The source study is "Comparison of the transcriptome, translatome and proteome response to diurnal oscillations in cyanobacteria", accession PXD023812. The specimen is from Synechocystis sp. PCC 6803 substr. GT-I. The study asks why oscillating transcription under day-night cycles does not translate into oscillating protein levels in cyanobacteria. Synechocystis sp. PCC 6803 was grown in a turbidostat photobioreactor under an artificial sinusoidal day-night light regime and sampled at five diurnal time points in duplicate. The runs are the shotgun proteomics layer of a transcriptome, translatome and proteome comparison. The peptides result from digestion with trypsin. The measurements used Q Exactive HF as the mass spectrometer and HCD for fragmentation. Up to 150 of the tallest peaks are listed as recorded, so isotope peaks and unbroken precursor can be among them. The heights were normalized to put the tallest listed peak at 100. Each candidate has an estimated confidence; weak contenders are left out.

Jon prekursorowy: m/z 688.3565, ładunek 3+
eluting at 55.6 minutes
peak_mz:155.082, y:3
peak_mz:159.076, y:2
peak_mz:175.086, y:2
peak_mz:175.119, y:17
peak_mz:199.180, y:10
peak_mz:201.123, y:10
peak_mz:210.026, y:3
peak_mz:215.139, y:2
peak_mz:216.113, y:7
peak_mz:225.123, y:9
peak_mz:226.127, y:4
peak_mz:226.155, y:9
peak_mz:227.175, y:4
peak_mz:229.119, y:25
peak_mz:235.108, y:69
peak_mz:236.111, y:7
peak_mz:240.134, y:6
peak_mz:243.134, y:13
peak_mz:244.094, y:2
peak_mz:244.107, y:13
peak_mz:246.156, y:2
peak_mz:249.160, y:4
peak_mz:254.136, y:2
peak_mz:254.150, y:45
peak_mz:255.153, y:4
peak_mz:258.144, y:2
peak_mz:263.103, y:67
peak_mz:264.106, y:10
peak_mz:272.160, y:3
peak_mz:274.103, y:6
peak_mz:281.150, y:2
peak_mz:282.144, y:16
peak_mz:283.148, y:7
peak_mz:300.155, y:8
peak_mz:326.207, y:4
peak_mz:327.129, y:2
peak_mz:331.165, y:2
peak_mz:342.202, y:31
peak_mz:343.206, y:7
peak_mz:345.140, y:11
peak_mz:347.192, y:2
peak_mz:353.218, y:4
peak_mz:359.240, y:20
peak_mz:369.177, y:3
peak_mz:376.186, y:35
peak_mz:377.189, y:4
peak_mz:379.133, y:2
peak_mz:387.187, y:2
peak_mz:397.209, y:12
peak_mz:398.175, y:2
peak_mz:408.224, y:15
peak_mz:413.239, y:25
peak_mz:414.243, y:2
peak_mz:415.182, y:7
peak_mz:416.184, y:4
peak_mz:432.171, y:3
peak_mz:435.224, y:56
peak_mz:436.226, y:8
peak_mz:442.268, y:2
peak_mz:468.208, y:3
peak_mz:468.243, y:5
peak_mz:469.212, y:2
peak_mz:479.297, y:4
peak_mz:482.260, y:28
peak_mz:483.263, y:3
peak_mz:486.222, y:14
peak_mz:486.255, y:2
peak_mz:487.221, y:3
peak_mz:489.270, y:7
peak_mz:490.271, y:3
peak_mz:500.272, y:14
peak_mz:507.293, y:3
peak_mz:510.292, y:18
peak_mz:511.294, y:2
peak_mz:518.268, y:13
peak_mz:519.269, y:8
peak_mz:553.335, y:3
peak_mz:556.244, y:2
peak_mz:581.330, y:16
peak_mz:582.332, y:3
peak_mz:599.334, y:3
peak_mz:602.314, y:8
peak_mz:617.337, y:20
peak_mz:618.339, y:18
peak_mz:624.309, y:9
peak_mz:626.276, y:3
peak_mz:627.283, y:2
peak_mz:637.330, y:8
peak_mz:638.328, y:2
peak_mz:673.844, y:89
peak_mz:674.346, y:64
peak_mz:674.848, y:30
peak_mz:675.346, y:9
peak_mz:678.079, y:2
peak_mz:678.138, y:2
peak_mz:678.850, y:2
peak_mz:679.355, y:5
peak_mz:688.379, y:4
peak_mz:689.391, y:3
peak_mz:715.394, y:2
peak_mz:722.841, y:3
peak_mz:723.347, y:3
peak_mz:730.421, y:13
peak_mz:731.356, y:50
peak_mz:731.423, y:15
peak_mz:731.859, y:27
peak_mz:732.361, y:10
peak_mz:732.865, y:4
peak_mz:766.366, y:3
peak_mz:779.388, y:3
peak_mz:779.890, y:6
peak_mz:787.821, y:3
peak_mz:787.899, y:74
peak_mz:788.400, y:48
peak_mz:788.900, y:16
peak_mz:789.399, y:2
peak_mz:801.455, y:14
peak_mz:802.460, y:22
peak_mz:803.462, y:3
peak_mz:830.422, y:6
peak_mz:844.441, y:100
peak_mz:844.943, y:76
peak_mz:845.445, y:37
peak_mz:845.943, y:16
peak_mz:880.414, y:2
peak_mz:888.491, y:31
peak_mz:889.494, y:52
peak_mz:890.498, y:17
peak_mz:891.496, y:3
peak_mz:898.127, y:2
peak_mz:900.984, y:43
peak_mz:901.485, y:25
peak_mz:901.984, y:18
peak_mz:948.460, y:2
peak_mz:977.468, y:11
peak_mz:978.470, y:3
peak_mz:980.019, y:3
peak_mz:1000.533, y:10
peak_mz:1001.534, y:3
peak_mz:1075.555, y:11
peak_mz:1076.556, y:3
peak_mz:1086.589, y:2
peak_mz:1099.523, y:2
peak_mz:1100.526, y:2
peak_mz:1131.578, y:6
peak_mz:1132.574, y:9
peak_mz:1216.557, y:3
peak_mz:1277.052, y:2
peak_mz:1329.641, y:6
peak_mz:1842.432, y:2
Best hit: DFILLDVRNPNEYDIAR
Conf.: 0.99
Other candidates: none found
Formula: C92H143N25O29
Theoretical neutral mass: 2062.0484 Da
Mass error: -0.3 ppm
Intensity explained: 58%
Bonds covered: 13 of 16
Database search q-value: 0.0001
From protein: Probable adenylyltransferase/sulfurtransferase MoeZ (moeB, P74344)
Position in protein: 299-315
Taxon: Synechocystis sp.
Order taken from the database: D1-F2, R8-N9, Y13-D14
Labelled peaks:
- y1, 175.119
- y2, 246.156
- y3, 359.240
- y5, 637.330
- y6, 766.366
- y7, 880.414
- y8, 977.468
- y10++, 624.309
- y11++, 673.844
- y12++, 731.356
- y13++, 787.899
- y14++, 844.441
- y15++, 900.984
- b2, 263.103
- b3, 376.186
- b4, 489.270
- b9, 1086.589
- y12-NH3++, 722.841
- y13-NH3++, 779.388
- a2, 235.108
- internal-IL-CO, 199.180
- internal-LD-CO, 201.123
- internal-IL, 227.175
- internal-LD, 229.119
- internal-NE, 244.094
- internal-DIA, 300.155
- internal-LLD, 342.202
- a2 isotope, 236.111
- b2 isotope, 264.106
- internal-LLD isotope, 343.206
- b3 isotope, 377.189
- b4 isotope, 490.271
- y5 isotope, 638.328
- y11++ isotope, 674.346
- y11++ 2nd isotope, 674.848
- y11++ 3rd isotope, 675.346
- y12-NH3++ isotope, 723.347
- y12++ isotope, 731.859
- y12++ 2nd isotope, 732.361
- y12++ 3rd isotope, 732.865
- y13++ isotope, 788.400
- y13++ 2nd isotope, 788.900
- y13++ 3rd isotope, 789.399
- y14++ isotope, 844.943
- y14++ 2nd isotope, 845.445
- y14++ 3rd isotope, 845.943
- y15++ isotope, 901.485
- y15++ 2nd isotope, 901.984
- y8 isotope, 978.470